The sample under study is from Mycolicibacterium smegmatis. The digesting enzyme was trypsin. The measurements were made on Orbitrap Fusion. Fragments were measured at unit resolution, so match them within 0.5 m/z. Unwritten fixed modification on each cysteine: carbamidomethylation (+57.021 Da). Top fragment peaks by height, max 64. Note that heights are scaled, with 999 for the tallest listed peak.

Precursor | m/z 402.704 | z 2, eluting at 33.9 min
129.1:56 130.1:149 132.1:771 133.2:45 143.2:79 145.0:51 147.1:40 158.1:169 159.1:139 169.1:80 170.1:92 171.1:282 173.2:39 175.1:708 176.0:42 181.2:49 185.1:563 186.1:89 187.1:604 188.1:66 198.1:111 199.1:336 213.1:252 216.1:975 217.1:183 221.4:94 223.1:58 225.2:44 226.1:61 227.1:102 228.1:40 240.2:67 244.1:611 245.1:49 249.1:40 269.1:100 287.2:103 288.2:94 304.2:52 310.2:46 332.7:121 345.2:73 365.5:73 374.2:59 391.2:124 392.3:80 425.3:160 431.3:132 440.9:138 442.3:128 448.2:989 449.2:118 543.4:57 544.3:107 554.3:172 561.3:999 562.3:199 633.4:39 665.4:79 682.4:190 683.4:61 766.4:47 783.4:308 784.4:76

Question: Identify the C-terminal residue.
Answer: Arginine, R.

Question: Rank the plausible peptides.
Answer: GWLGSER
Chance of being right: 0.99
Alternatives: none close

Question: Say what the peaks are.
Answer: 158.1 y1-NH3, 159.1 W immonium, 175.1 y1, 216.1 a2, 226.1 b2-H2O, 244.1 b2, 287.2 y2-NH3, 304.2 y2, 391.2 y3, 448.2 y4, 449.2 y4 13C, 544.3 y5-NH3, 561.3 y5, 562.3 y5 13C